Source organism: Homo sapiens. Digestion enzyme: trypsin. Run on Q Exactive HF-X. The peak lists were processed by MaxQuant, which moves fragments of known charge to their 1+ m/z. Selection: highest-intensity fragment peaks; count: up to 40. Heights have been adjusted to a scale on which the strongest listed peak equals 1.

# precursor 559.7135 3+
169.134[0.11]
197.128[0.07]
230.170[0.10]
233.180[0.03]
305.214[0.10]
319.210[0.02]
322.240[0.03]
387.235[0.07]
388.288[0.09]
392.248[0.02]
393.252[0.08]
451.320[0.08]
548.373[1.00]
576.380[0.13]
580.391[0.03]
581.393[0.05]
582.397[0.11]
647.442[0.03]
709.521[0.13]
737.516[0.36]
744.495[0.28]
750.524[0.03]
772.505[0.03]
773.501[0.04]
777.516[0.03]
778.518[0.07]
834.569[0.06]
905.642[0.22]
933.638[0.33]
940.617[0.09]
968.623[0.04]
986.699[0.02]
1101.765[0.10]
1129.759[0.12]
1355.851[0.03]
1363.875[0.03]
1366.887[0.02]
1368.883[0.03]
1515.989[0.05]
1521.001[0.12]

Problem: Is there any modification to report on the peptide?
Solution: Yes, the peptide is modified: a TMTpro tag on the N-terminus, a TMTpro tag on K1 and a TMTpro tag on K7.

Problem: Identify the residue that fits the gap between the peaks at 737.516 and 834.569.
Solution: The residue matching the gap of 97.053 is proline (P), residue mass 97.053.

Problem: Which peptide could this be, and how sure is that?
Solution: (tmtpro)-K(tmtpro)PVPVPK(tmtpro), very strong, 99%

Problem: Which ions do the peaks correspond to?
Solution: 548.373 y2+, 737.516 b1+, 933.638 b3+, 744.495 y4+, 905.642 a3+, 709.521 a1+, 1129.759 b5+, 169.134 int PV-CO, 305.214 tag ion, 1101.765 a5+, 940.617 y6+, 451.320 y1+, 393.252 int PVPV, 197.128 int PV, 834.569 b2+, 647.442 y3+